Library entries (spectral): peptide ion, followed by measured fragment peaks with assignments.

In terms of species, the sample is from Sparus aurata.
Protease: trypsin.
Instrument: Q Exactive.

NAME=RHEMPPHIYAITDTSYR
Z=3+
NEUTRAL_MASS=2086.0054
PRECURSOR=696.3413
|| mz || Relative intensity || Annotation ||
|| 147.112 || 63.5 ||  ||
|| 157.133 || 18.4 ||  ||
|| 159.091 || 18.3 ||  ||
|| 171.075 || 17.0 ||  ||
|| 173.127 || 47.0 ||  ||
|| 175.118 || 52.4 || y1+ ||
|| 183.148 || 16.4 ||  ||
|| 186.086 || 18.5 ||  ||
|| 199.179 || 22.0 ||  ||
|| 201.086 || 17.0 ||  ||
|| 201.122 || 39.3 ||  ||
|| 204.133 || 14.8 ||  ||
|| 215.137 || 17.3 ||  ||
|| 227.174 || 15.5 ||  ||
|| 228.133 || 22.8 ||  ||
|| 229.099 || 21.0 ||  ||
|| 229.117 || 37.3 ||  ||
|| 244.164 || 37.5 ||  ||
|| 251.149 || 15.9 ||  ||
|| 257.091 || 20.2 ||  ||
|| 258.142 || 15.9 ||  ||
|| 274.117 || 31.0 ||  ||
|| 296.104 || 31.3 ||  ||
|| 300.154 || 26.1 ||  ||
|| 301.113 || 15.5 ||  ||
|| 324.099 || 19.6 ||  ||
|| 326.153 || 44.6 || b5++ ||
|| 328.168 || 26.1 ||  ||
|| 342.127 || 22.2 ||  ||
|| 348.189 || 15.6 || internal IYA ||
|| 365.191 || 16.7 ||  ||
|| 429.211 || 48.8 ||  ||
|| 430.139 || 15.2 ||  ||
|| 437.182 || 36.1 ||  ||
|| 442.019 || 17.1 ||  ||
|| 443.208 || 100.0 || b7++ ||
|| 499.752 || 26.4 || b8++ ||
|| 526.259 || 27.3 || y4+ ||
|| 554.246 || 46.8 || b4+ ||
|| 581.282 || 17.4 || b9++ ||
|| 598.326 || 69.8 ||  ||
|| 616.801 || 18.9 || b10++ ||
|| 646.311 || 15.2 ||  ||
|| 711.416 || 16.6 ||  ||
|| 712.414 || 17.8 ||  ||
|| 740.355 || 14.9 ||  ||
|| 785.796 || 15.1 ||  ||
|| 805.407 || 15.3 ||  ||
|| 822.311 || 18.3 ||  ||
|| 840.474 || 19.6 ||  ||
|| 855.418 || 32.2 || y7+ ||
|| 864.484 || 30.1 ||  ||
|| 885.408 || 19.6 || b7+ ||
|| 926.453 || 30.3 || y8+ ||
|| 931.488 || 26.4 ||  ||
|| 953.558 || 17.0 ||  ||
|| 959.472 || 15.0 ||  ||
|| 965.424 || 33.9 ||  ||
|| 977.566 || 18.1 ||  ||
|| 1004.484 || 26.7 ||  ||
|| 1066.639 || 16.5 ||  ||
|| 1089.513 || 71.9 || y9+ ||
|| 1117.569 || 17.3 ||  ||
|| 1202.599 || 25.2 || y10+ ||
Reliability: near certain

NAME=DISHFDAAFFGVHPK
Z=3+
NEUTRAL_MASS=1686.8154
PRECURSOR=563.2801
|| mz || Relative intensity || Annotation ||
|| 120.080 || 100.0 || imm F ||
|| 129.102 || 29.2 || y1-H2O+ ||
|| 130.064 || 3.6 ||  ||
|| 130.086 || 14.1 || y1-NH3+ ||
|| 133.042 || 3.9 ||  ||
|| 136.075 || 35.4 ||  ||
|| 143.117 || 3.7 ||  ||
|| 144.329 || 3.4 ||  ||
|| 147.112 || 23.7 || y1+ ||
|| 157.133 || 5.1 ||  ||
|| 159.075 || 3.7 ||  ||
|| 159.091 || 7.0 ||  ||
|| 169.096 || 3.4 ||  ||
|| 171.112 || 8.6 ||  ||
|| 173.091 || 4.9 ||  ||
|| 173.128 || 8.3 ||  ||
|| 175.118 || 11.1 ||  ||
|| 177.101 || 20.1 ||  ||
|| 178.049 || 6.7 ||  ||
|| 183.112 || 4.9 ||  ||
|| 183.148 || 6.3 ||  ||
|| 185.091 || 7.3 ||  ||
|| 185.164 || 5.6 ||  ||
|| 187.070 || 6.1 ||  ||
|| 199.179 || 20.6 ||  ||
|| 200.138 || 4.3 ||  ||
|| 201.122 || 14.1 || a2+ ||
|| 205.096 || 7.3 ||  ||
|| 211.143 || 4.4 ||  ||
|| 215.138 || 3.8 ||  ||
|| 225.097 || 4.2 ||  ||
|| 227.101 || 3.2 ||  ||
|| 227.174 || 8.7 ||  ||
|| 229.117 || 5.5 || b2+ ||
|| 235.106 || 3.7 ||  ||
|| 244.164 || 8.7 || y2+ ||
|| 249.122 || 3.3 ||  ||
|| 260.196 || 4.3 ||  ||
|| 283.142 || 3.7 ||  ||
|| 294.154 || 4.6 || internal GVH ||
|| 300.153 || 4.6 ||  ||
|| 304.163 || 4.4 || internal FGV ||
|| 308.175 || 4.3 ||  ||
|| 310.174 || 8.5 ||  ||
|| 405.207 || 3.2 ||  ||
|| 423.196 || 3.9 ||  ||
|| 442.003 || 3.2 ||  ||
|| 537.312 || 9.0 || y5+ ||
|| 584.386 || 4.4 ||  ||
|| 591.754 || 5.1 ||  ||
|| 615.343 || 18.2 ||  ||
|| 656.302 || 3.5 ||  ||
|| 684.380 || 11.6 || y6+ ||
|| 706.823 || 3.3 ||  ||
|| 715.302 || 6.0 || b6+ ||
|| 773.431 || 4.9 ||  ||
|| 786.338 || 9.7 || b7+ ||
|| 831.445 || 4.8 || y7+ ||
|| 849.443 || 3.5 ||  ||
|| 857.375 || 13.5 || b8+ ||
|| 872.368 || 4.5 ||  ||
|| 962.522 || 3.2 ||  ||
|| 1184.568 || 3.9 ||  ||
|| 1275.579 || 5.2 ||  ||
Reliability: near certain

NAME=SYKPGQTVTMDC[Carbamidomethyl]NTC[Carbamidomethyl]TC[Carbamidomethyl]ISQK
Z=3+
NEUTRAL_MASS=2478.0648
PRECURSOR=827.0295
|| mz || Relative intensity || Annotation ||
|| 171.111 || 19.7 ||  ||
|| 175.118 || 23.1 ||  ||
|| 177.726 || 11.4 ||  ||
|| 186.123 || 14.4 ||  ||
|| 196.445 || 32.1 ||  ||
|| 196.453 || 15.1 ||  ||
|| 199.070 || 13.7 ||  ||
|| 204.085 || 54.2 ||  ||
|| 205.099 || 12.6 ||  ||
|| 216.096 || 26.1 ||  ||
|| 223.106 || 54.1 || a2+ ||
|| 240.132 || 17.9 ||  ||
|| 258.143 || 27.3 || y2-NH3+ ||
|| 260.907 || 11.6 ||  ||
|| 282.890 || 28.2 ||  ||
|| 283.138 || 33.9 || internal PGQ ||
|| 284.158 || 12.7 ||  ||
|| 348.120 || 18.0 || internal TMD ||
|| 353.179 || 41.3 ||  ||
|| 362.201 || 100.0 || y3+ ||
|| 366.137 || 15.2 ||  ||
|| 366.176 || 18.2 ||  ||
|| 420.218 || 22.3 ||  ||
|| 440.212 || 15.4 ||  ||
|| 442.008 || 30.5 ||  ||
|| 465.244 || 20.5 ||  ||
|| 473.144 || 15.4 ||  ||
|| 475.285 || 21.2 || y4+ ||
|| 566.291 || 16.0 ||  ||
|| 568.270 || 24.9 ||  ||
|| 602.325 || 21.0 ||  ||
|| 633.826 || 31.1 ||  ||
|| 635.313 || 28.6 || y5+ ||
|| 658.323 || 14.5 ||  ||
|| 661.330 || 18.3 || b6+ ||
|| 674.195 || 12.8 ||  ||
|| 736.362 || 45.0 || y6+ ||
|| 741.364 || 24.6 ||  ||
|| 744.362 || 20.1 || b7-H2O+ ||
|| 762.372 || 16.1 || b7+ ||
|| 770.344 || 19.6 ||  ||
|| 785.831 || 28.3 ||  ||
|| 793.343 || 16.3 ||  ||
|| 861.441 || 24.6 || b8+ ||
|| 896.388 || 63.5 || y7+ ||
|| 898.393 || 17.6 ||  ||
|| 958.472 || 19.2 ||  ||
|| 965.444 || 24.2 ||  ||
|| 997.440 || 45.8 || y8+ ||
|| 1009.360 || 14.7 ||  ||
|| 1075.508 || 15.6 || b10-H2O+ ||
|| 1080.527 || 50.4 ||  ||
|| 1093.527 || 15.8 || b10+ ||
|| 1111.475 || 19.8 || y9+ ||
|| 1159.544 || 17.2 ||  ||
|| 1208.549 || 21.1 || b11+ ||
|| 1265.648 || 15.1 ||  ||
|| 1266.633 || 19.9 ||  ||
|| 1271.502 || 19.9 || y10+ ||
|| 1386.536 || 18.0 || y11+ ||
|| 1768.045 || 40.0 ||  ||
Reliability: near certain

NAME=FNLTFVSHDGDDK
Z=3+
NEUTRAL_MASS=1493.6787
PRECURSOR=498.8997
|| mz || Relative intensity || Annotation ||
|| 103.054 || 4.4 ||  ||
|| 110.071 || 23.0 || imm H ||
|| 120.080 || 100.0 || imm F ||
|| 122.071 || 5.3 ||  ||
|| 129.102 || 20.2 || y1-H2O+ ||
|| 130.086 || 10.9 || y1-NH3+ ||
|| 136.075 || 17.4 ||  ||
|| 143.117 || 9.0 ||  ||
|| 145.096 || 9.6 ||  ||
|| 147.112 || 19.1 || y1+ ||
|| 157.133 || 6.2 ||  ||
|| 159.091 || 9.2 ||  ||
|| 171.112 || 4.8 ||  ||
|| 173.091 || 4.1 ||  ||
|| 173.127 || 5.2 ||  ||
|| 175.118 || 9.4 ||  ||
|| 183.112 || 7.3 ||  ||
|| 185.127 || 4.8 ||  ||
|| 185.164 || 5.2 ||  ||
|| 187.143 || 7.4 ||  ||
|| 199.179 || 3.5 ||  ||
|| 200.138 || 10.1 ||  ||
|| 201.122 || 29.8 ||  ||
|| 215.138 || 4.2 ||  ||
|| 217.096 || 12.9 ||  ||
|| 219.111 || 8.6 ||  ||
|| 219.148 || 5.1 ||  ||
|| 221.127 || 9.2 ||  ||
|| 225.097 || 3.7 ||  ||
|| 228.133 || 5.5 ||  ||
|| 229.117 || 6.8 ||  ||
|| 245.091 || 7.0 || b2-NH3+ ||
|| 249.122 || 5.4 ||  ||
|| 262.117 || 11.2 || b2+ ||
|| 262.138 || 13.4 || y2+ ||
|| 267.115 || 6.3 ||  ||
|| 369.678 || 8.8 ||  ||
|| 383.212 || 4.1 ||  ||
|| 433.253 || 10.2 ||  ||
|| 434.185 || 4.0 || y4+ ||
|| 512.171 || 3.9 ||  ||
|| 512.254 || 4.6 ||  ||
|| 518.342 || 6.2 ||  ||
|| 538.247 || 3.9 ||  ||
|| 546.336 || 38.2 ||  ||
|| 549.212 || 4.8 || y5+ ||
|| 589.343 || 4.4 ||  ||
|| 637.315 || 4.0 ||  ||
|| 639.345 || 4.0 ||  ||
|| 641.293 || 5.6 ||  ||
|| 655.283 || 6.5 ||  ||
|| 686.270 || 3.7 || y6+ ||
|| 703.344 || 3.7 ||  ||
|| 728.476 || 6.8 ||  ||
|| 738.348 || 29.2 ||  ||
|| 756.472 || 6.1 ||  ||
|| 768.366 || 10.5 ||  ||
|| 773.301 || 15.3 || y7+ ||
|| 813.412 || 4.9 ||  ||
|| 823.388 || 4.7 ||  ||
|| 825.406 || 3.7 ||  ||
|| 872.369 || 7.9 || y8+ ||
|| 901.480 || 4.3 ||  ||
|| 1019.432 || 4.1 || y9+ ||
Reliability: near certain